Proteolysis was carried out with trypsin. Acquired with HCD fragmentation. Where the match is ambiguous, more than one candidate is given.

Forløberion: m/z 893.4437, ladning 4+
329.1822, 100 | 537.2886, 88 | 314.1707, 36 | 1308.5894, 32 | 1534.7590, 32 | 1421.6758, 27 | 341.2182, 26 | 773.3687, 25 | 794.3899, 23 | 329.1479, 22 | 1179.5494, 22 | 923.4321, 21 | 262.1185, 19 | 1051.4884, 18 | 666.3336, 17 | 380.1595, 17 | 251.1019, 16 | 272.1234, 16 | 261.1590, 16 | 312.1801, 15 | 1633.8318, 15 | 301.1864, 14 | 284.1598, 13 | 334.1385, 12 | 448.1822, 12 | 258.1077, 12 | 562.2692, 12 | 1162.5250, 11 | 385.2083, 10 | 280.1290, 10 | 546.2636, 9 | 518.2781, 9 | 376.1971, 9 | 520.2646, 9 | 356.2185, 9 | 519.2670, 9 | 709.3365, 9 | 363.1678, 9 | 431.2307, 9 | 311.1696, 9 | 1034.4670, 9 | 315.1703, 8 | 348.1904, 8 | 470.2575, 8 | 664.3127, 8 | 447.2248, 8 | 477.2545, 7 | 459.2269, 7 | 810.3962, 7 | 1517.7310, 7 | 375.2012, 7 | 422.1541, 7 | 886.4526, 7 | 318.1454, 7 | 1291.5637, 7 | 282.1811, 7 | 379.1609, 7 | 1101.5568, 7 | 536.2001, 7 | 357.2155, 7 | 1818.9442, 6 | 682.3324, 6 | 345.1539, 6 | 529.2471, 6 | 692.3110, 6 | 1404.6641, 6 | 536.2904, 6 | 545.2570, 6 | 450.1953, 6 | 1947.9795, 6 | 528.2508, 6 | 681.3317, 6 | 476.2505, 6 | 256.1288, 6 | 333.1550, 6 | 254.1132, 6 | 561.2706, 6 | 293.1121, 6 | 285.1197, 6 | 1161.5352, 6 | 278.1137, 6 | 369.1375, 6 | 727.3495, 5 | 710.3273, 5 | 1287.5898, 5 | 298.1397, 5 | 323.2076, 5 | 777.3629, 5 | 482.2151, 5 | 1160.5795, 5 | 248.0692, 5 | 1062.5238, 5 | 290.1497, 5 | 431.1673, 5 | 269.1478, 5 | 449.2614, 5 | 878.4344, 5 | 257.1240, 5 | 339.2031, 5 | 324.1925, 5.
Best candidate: NILEAAFNTNYEEIEK[Carboxymethyl]VLLEQQEQEPQHR (0.65); anything else (0.35)
Measured neutral mass: 3569.746 Da
Explained peaks:
312.1801: y2
537.2886: y4
269.1478: y4(2+)
666.3336: y5
794.3899: y6
923.4321: y7
1051.4884: y8
1179.5494: y9
1308.5894: y10
1421.6758: y11
1534.7590: y12
1633.8318: y13
1160.5795: y18(2+)
341.2182: b3
470.2575: b4
1517.7310: b25(2+)
520.2646: y4-NH3
777.3629: y6-NH3
1034.4670: y8-NH3
1161.5352: y9-H2O
1162.5250: y9-NH3
1291.5637: y10-NH3
323.2076: b3-H2O
324.1925: b3-NH3
254.1132: int(EAA-H2O)
272.1234: int(EAA)
290.1497: int(AAF)
314.1707: int(LEA)
333.1550: int(AFN)
345.1539: int(FNT-H2O)
356.2185: int(ILE)
363.1678: int(FNT)
379.1609: int(TNY)
385.2083: int(LEAA)
422.1541: int(YEE)
536.2001: int(NYEE)